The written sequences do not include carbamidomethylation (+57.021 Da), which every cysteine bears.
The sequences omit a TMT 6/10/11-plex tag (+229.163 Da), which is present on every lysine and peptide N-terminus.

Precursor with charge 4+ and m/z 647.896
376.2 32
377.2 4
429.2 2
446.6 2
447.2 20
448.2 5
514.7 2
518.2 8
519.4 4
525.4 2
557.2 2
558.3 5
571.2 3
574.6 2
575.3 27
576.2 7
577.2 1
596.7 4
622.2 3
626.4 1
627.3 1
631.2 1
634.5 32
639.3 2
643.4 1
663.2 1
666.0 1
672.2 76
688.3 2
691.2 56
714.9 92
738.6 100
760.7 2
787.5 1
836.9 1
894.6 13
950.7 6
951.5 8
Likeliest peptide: KLPNDFLTSVVDLIGAAK (confidence 0.99)
PTMs: only the fixed ones
Calculated monoisotopic mass: 2587.5558 Da
Explained intensity: 24%
Bonds covered: 6 of 17
From protein: Connector enhancer of kinase suppressor of ras 2 (Cnksr2, Q80YA9)
Organism: Mus musculus
Residues the ladder does not order: K1-D12
Peaks accounted for: 376.2 -> y_1 | 377.2 -> y_1 13C | 447.2 -> y_2 | 448.2 -> y_2 13C | 518.2 -> y_3 | 557.2 -> y_4-H2O | 575.3 -> y_4 | 576.2 -> y_4 13C | 688.3 -> y_5 | 894.6 -> b_12^2+ | 951.5 -> b_13^2+

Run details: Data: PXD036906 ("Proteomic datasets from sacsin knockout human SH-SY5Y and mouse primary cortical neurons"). Species of origin: Mus musculus. Protease used: trypsin. Fragmentation technique: CID. Fragment masses are of low resolution, good to about 0.5 m/z.